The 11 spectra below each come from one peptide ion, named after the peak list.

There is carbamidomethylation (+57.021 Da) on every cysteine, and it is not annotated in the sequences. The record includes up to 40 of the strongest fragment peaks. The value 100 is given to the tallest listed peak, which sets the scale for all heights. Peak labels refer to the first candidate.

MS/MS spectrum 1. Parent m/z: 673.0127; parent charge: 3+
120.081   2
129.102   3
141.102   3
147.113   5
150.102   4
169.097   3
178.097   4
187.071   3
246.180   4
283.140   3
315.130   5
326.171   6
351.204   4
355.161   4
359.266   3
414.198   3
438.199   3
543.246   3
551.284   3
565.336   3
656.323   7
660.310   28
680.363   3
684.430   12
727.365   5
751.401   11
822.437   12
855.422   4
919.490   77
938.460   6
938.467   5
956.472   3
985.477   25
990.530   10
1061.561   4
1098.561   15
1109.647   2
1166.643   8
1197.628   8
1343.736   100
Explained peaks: y1 = 147.113, y3 = 351.204, y5 = 565.336, y6 = 680.363, y7 = 751.401, y8 = 822.437, y9 = 919.490, y10 = 990.530, y11 = 1061.561, b4 = 315.130, b5 = 414.198, b6 = 543.246, b7 = 656.323, b8 = 727.365, b9 = 855.422, b10 = 956.472, y1-H2O = 129.102, b10-H2O = 938.460, int(AP-CO) = 141.102, int(AP) = 169.097, int(GE) = 187.071, int(PAAD) = 355.161, F immonium = 120.081
Likeliest peptide: AGGEVELAQTAAPAADTIFGK [firm, 99%]
Formula: C88H141N23O31
Intensity explained: 44%
Cleavages seen: 15 of 20

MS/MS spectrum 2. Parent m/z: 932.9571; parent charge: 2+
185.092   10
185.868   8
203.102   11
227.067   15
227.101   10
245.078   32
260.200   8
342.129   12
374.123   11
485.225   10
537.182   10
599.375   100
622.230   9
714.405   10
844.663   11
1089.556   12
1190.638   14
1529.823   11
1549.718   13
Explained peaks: y2 = 260.200, y5 = 599.375, y6 = 714.405, y10 = 1190.638, y13 = 1549.718, b2 = 203.102, b2-H2O = 185.092, int(DE-H2O) = 227.067, int(PE) = 227.101, int(DE) = 245.078, int(DPE) = 342.129
Likeliest peptide: TTIDDETEFVDPEILK [good, 90%]
Formula: C82H129N17O32
Intensity explained: 74%
Cleavages seen: 6 of 15

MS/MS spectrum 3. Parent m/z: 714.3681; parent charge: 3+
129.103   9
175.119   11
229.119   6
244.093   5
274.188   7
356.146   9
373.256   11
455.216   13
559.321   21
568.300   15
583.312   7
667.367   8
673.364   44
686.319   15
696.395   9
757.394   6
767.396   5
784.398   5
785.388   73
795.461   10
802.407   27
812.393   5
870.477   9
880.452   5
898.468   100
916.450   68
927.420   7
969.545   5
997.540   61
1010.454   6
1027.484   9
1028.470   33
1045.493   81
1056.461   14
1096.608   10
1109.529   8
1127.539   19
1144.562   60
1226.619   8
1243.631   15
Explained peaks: y1 = 175.119, y2 = 274.188, y3 = 373.256, y5 = 559.321, y6 = 673.364, y7 = 802.407, y8 = 916.450, y9 = 1045.493, y10 = 1144.562, y11 = 1243.631, b6 = 686.319, b7 = 785.388, b8 = 898.468, b9 = 997.540, b10 = 1096.608, y7-H2O = 784.398, y9-H2O = 1027.484, y9-NH3 = 1028.470, y10-NH3 = 1127.539, a7 = 757.394, a8 = 870.477, a9 = 969.545, int(EV) = 229.119, int(EN) = 244.093, int(PEE) = 356.146, int(PEEV) = 455.216, int(PEEVL) = 568.300, int(PEEVLV) = 667.367
Likeliest peptide: MAKPEEVLVVENENGEVVR [firm, 99%]
Formula: C91H153N25O32S
Intensity explained: 89%
Cleavages seen: 12 of 18

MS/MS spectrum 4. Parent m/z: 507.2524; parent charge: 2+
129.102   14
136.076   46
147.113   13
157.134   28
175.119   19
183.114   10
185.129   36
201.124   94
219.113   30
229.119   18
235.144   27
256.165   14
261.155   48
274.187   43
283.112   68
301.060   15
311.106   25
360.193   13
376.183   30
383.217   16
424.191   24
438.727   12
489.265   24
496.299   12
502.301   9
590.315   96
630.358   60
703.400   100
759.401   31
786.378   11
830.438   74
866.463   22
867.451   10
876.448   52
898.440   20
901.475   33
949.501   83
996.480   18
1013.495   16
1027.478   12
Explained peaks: y1 = 147.113, y3 = 261.155, y4 = 376.183, y5 = 489.265, y6 = 590.315, y7 = 703.400, y8 = 866.463, b2 = 311.106, b3 = 424.191, y1-H2O = 129.102, b3-CH4SO = 360.193, a2 = 283.112, precursor = 1013.495, Y immonium = 136.076
Likeliest peptide: M(+15.99)YLTLDGGK [firm, 99%]
Formula: C44H72N10O15S
Intensity explained: 41%
Cleavages seen: 7 of 8

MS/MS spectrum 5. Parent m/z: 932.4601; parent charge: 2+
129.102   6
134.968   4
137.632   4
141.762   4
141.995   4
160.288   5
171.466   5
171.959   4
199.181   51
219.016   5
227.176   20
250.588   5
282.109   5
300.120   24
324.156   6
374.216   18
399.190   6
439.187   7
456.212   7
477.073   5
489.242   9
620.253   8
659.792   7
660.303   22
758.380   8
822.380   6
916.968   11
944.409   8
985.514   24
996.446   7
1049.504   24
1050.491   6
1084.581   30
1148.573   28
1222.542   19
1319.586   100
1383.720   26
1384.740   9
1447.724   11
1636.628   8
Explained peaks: y3 = 374.216, y4 = 489.242, y7 = 822.380, y9 = 1049.504, y10 = 1148.573, y13 = 1447.724, y7-CH4SO = 758.380, y9-CH4SO = 985.514, y10-CH4SO = 1084.581, y13-CH4SO = 1383.720, b3-H2O = 300.120, b4-H2O = 399.190, b5-H2O = 456.212
Likeliest peptide: ESTVGEIVNLM(+15.99)SVDAQR [good, 90%]
Formula: C76H130N22O30S
Intensity explained: 39%
Cleavages seen: 6 of 16

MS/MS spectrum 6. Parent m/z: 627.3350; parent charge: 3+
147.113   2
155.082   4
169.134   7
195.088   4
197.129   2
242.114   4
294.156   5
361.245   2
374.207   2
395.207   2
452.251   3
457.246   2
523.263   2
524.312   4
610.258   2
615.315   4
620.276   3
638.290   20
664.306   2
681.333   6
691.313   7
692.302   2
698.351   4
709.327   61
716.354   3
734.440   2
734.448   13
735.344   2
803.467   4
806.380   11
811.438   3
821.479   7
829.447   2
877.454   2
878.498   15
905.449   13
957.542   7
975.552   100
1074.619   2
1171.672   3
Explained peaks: y1 = 147.113, y3 = 361.245, y4 = 524.312, y6 = 734.448, y7 = 821.479, y8 = 878.498, y9 = 975.552, y10 = 1074.619, y11 = 1171.672, b2 = 195.088, b3 = 294.156, b4 = 395.207, b5 = 523.263, b6 = 638.290, b7 = 709.327, b8 = 806.380, b9 = 905.449, y7-H2O = 803.467, y9-H2O = 957.542, b6-H2O = 620.276, b7-H2O = 691.313, b7-NH3 = 692.302, a7 = 681.333, a9 = 877.454, int(PG) = 155.082, int(PV-CO) = 169.134, int(PV) = 197.129, int(PGS) = 242.114, int(PLY) = 374.207, int(PGSPL) = 452.251, int(PGSPLY) = 615.315
Likeliest peptide: GHVTQDAPVPGSPLYTIK [firm, 99%]
Formula: C85H134N22O26
Intensity explained: 94%
Cleavages seen: 14 of 17

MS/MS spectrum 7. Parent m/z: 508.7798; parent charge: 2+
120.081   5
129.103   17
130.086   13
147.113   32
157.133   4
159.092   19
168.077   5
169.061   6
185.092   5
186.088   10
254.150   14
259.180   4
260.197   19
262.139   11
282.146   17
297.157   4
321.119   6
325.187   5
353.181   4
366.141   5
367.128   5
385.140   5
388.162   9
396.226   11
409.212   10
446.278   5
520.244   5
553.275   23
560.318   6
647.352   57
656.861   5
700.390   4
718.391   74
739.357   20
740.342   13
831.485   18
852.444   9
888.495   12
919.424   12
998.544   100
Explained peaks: y1 = 147.113, y2 = 260.197, y3 = 446.278, y4 = 560.318, y5 = 647.352, y6 = 718.391, y8 = 888.495, b2 = 186.088, y1-H2O = 129.103, y1-NH3 = 130.086, b2-H2O = 168.077, b2-NH3 = 169.061, b3-NH3 = 282.146, b4-NH3 = 353.181, b6-H2O = 553.275, b7-H2O = 739.357, b7-NH3 = 740.342, b8-H2O = 852.444, int(SNW) = 388.162, W immonium = 159.092
Likeliest peptide: QGLASNWLK [firm, 99%]
Formula: C46H73N13O13
Intensity explained: 61%
Cleavages seen: 8 of 8

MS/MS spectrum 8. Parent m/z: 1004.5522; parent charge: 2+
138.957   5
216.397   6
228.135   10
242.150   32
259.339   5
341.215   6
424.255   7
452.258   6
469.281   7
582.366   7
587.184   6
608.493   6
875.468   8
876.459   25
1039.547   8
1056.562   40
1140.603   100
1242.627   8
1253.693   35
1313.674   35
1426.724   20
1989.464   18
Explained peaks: y9 = 1056.562, y11 = 1242.627, y12 = 1313.674, y13 = 1426.724, b2 = 242.150, b5 = 469.281, b6 = 582.366, y9-NH3 = 1039.547, y17-NH3^2 = 875.468, b5-NH3 = 452.258, int(QV) = 228.135
Likeliest peptide: IQIGGLIAADPEIQVVEDK [good, 90%]
Formula: C89H150N22O30
Intensity explained: 45%
Cleavages seen: 6 of 18

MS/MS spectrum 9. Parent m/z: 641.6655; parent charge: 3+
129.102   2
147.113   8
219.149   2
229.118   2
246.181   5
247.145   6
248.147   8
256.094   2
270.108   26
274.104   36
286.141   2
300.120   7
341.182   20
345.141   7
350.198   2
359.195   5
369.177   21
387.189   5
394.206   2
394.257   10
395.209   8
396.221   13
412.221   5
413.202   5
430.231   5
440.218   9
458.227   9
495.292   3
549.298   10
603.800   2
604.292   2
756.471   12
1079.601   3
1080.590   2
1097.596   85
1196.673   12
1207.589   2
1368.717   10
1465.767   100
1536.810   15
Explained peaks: y1 = 147.113, y7 = 756.471, y10 = 1097.596, y10^2 = 549.298, y11 = 1196.673, y13 = 1368.717, y14 = 1465.767, y15 = 1536.810, b3 = 274.104, b4 = 387.189, b5 = 458.227, y1-H2O = 129.102, y10-H2O = 1079.601, b3-H2O = 256.094, b4-H2O = 369.177, b5-H2O = 440.218, a4 = 359.195, a5 = 430.231, int(DL) = 229.118, int(PGD) = 270.108, int(GDL) = 286.141
Likeliest peptide: TGDLAPGDVPEDTRAPAIK [good, 90%]
Formula: C82H135N23O30
Intensity explained: 77%
Cleavages seen: 8 of 18

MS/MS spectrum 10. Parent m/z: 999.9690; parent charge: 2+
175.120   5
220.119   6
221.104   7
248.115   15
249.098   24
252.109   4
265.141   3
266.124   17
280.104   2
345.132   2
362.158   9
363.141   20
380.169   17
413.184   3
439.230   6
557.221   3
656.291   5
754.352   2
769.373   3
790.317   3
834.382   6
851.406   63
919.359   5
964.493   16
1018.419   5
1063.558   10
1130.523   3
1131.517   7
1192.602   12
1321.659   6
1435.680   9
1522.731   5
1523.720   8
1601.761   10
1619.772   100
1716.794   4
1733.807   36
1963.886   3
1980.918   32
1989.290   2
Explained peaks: y1 = 175.120, y3 = 439.230, y5 = 754.352, y6 = 851.406, y7 = 964.493, y8 = 1063.558, y9 = 1192.602, y10 = 1321.659, y11 = 1435.680, y12 = 1522.731, y13 = 1619.772, y14 = 1733.807, b2 = 266.124, b3 = 380.169, y6-NH3 = 834.382, y13-H2O = 1601.761, y14-NH3 = 1716.794, b2-H2O = 248.115, b2-NH3 = 249.098, b3-H2O = 362.158, b3-NH3 = 363.141, b7-NH3 = 790.317, b8-NH3 = 919.359, b9-NH3 = 1018.419, b10-H2O = 1130.523, b10-NH3 = 1131.517, int(HN) = 252.109, int(PWE) = 413.184, int(PSNEE) = 557.221, int(PSNEEV) = 656.291
Likeliest peptide: QHNPSNEEVIPWETYR [firm, 99%]
Formula: C88H127N25O29
Intensity explained: 86%
Cleavages seen: 12 of 15

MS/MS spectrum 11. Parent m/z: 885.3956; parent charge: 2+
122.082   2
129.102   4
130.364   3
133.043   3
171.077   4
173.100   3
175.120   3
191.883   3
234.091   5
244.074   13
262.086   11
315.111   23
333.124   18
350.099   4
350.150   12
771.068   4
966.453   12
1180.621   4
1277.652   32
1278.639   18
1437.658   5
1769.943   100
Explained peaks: y8 = 966.453, y11 = 1277.652, y12 = 1437.658, b2 = 262.086, b3 = 333.124, y1-H2O = 129.102, b2-H2O = 244.074, b3-H2O = 315.111, a1 = 133.043, a2 = 234.091
Likeliest peptide: CTACPTLTNNFDDIK [good, 90%]
Formula: C73H116N20O27S2
Intensity explained: 44%
Cleavages seen: 4 of 14

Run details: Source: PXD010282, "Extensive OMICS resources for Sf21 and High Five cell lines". Species in the dataset: Spodoptera frugiperda and Trichoplusia ni. The peptides result from digestion with trypsin. Fragment peaks have been charge-reduced to 1+ wherever their charge could be determined.